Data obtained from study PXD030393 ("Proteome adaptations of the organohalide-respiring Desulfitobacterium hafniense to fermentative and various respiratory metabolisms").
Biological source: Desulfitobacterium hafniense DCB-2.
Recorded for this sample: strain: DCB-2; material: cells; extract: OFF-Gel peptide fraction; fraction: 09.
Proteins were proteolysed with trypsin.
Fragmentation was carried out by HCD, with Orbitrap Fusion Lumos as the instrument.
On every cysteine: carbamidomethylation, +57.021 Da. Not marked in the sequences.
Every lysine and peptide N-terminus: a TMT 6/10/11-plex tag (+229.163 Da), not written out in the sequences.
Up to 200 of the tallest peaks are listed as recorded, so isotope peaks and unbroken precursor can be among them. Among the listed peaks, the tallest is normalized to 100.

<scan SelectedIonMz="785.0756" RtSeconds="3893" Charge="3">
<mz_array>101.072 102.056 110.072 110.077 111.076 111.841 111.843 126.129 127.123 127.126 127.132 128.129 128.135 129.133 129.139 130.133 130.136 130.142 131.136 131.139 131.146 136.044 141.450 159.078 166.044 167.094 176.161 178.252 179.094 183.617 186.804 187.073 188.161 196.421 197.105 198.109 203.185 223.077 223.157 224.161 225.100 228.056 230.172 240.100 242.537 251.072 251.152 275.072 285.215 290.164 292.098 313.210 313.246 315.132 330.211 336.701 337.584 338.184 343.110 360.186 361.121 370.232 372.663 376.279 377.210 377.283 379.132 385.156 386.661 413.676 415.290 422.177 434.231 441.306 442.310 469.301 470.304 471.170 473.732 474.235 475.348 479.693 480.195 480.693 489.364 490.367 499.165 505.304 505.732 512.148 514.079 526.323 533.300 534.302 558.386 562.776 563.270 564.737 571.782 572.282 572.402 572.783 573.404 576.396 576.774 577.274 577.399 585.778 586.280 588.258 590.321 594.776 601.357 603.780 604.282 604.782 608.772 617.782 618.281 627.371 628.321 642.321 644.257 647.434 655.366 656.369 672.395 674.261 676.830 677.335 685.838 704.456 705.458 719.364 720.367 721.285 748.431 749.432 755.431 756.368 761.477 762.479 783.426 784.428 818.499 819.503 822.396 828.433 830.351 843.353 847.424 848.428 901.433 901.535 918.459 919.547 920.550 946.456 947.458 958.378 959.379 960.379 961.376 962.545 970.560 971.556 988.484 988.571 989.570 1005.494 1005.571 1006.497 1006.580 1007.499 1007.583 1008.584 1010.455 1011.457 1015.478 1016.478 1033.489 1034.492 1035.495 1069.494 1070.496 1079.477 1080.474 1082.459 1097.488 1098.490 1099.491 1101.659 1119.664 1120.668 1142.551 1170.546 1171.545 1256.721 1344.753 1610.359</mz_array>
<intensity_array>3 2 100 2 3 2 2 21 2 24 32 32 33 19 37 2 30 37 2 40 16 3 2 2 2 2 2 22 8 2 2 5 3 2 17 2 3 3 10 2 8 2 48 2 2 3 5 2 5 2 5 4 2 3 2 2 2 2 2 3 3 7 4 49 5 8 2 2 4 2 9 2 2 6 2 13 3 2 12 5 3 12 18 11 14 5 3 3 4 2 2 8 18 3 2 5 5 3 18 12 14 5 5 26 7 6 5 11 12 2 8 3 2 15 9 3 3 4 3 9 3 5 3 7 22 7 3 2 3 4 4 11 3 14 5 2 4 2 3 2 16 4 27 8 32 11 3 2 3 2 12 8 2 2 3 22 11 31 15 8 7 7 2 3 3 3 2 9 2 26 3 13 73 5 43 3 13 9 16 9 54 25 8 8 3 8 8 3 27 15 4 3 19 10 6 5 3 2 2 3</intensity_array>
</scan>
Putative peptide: M(+15.99)GVGEQM(+31.99)SHISTGGGASLK (90%)
Mods: oxidation on M1 and dioxidation on M7 | Molecular formula: C91[13C]8H167N25[15N]2O34S2 | Calculated mass: 2352.1819 Da | Mass error: +9.8 ppm | Bonds covered: 18 of 18 | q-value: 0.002 | Source protein: Phosphoglycerate kinase (pgk, B8FXW2) | Residues: 361-379 | Protein's organism: Desulfitobacterium hafniense | Measured neutral mass: 2352.205 Da
Assignments:
101.072	immonium Q
102.056	immonium E
110.072	immonium H
111.076	immonium H isotope
126.129	tag reporter
127.123	tag reporter
127.126	tag reporter
127.132	tag reporter
128.129	tag reporter
128.135	tag reporter
129.133	tag reporter
129.139	tag reporter
130.133	tag reporter
130.136	tag reporter
130.142	tag reporter
131.136	tag reporter
131.139	tag reporter
131.146	tag reporter
159.078	internal TG
187.073	internal GE
197.105	internal SH-CO
198.109	internal SH-CO isotope
223.077	internal M(+31.99)S-CO
223.157	internal HI-CO
224.161	internal HI-CO isotope
225.100	internal SH
230.172	intact tag
251.072	internal M(+31.99)S
251.152	internal HI
292.098	internal QM(+31.99)
315.132	internal GEQ
338.184	internal SHI
361.121	internal QM(+31.99)S-H2O
370.232	b2-CH4SO
376.279	y1
377.210	b1
377.283	y1 isotope
379.132	internal QM(+31.99)S
434.231	b2
469.301	b3-CH4SO
470.304	b3-CH4SO isotope
489.364	y2
490.367	y2 isotope
505.304	a3
526.323	b4-CH4SO
533.300	b3
534.302	b3 isotope
558.386	y3-H2O
576.396	y3
577.399	y3 isotope
590.321	b4
608.772	b9-H2O++
617.782	b9++
618.281	b9++ isotope
647.434	y4
655.366	b5-CH4SO
656.369	b5-CH4SO isotope
704.456	y5
705.458	y5 isotope
719.364	b5
720.367	b5 isotope
761.477	y6
762.479	y6 isotope
783.426	b6-CH4SO
784.428	b6-CH4SO isotope
818.499	y7
819.503	y7 isotope
847.424	b6
848.428	b6 isotope
901.535	y8-H2O
919.547	y8
920.550	y8 isotope
946.456	b7-CH4SO
947.458	b7-CH4SO isotope
988.571	y9-H2O
989.570	y9-H2O isotope
1006.580	y9
1007.583	y9 isotope
1008.584	y9 2nd isotope
1010.455	b7
1011.457	b7 isotope
1033.489	b8-CH4SO
1034.492	b8-CH4SO isotope
1035.495	b8-CH4SO 2nd isotope
1069.494	a8
1070.496	a8 isotope
1079.477	b8-H2O
1080.474	b8-H2O isotope
1097.488	b8
1098.490	b8 isotope
1099.491	b8 2nd isotope
1101.659	y10-H2O
1119.664	y10
1120.668	y10 isotope
1170.546	b9-CH4SO
1171.545	b9-CH4SO isotope
1256.721	y11